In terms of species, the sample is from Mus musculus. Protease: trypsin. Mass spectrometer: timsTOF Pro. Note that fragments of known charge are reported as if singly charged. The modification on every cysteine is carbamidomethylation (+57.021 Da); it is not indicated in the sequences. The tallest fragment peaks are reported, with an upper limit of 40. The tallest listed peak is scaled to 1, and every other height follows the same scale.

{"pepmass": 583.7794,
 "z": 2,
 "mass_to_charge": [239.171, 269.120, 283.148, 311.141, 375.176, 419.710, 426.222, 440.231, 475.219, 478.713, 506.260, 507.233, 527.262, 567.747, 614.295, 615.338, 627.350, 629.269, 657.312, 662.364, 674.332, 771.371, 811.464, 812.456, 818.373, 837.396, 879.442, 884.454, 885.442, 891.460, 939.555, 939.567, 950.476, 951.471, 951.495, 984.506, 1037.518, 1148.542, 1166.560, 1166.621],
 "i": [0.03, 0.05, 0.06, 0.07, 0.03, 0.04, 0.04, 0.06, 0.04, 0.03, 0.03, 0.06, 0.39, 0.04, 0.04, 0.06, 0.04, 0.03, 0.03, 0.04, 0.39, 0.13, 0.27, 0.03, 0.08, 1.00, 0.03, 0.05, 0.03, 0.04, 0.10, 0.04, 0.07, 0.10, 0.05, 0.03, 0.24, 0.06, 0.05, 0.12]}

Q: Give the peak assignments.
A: y3 +HQR = 440.231, y4 +S = 527.262, y5 +F = 674.332, y6 +Y = 837.396, y7 +I = 950.476, y8 +S = 1037.518, y5-NH3 = 657.312, b4-H2O = 475.219

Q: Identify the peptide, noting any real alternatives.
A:
#1 ESIYFSHQR: 0.99

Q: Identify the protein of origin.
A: EF-hand domain-containing family member B (Efhb, Q8CDU5), residues 374 to 382.

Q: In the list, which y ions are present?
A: y3, y4, y5, y6, y7 and y8.

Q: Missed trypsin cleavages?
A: The peptide contains none.

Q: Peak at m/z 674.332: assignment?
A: The peak at m/z 674.332 is the ion y5, which here means the last 5 residues (FSHQR), charge 1+.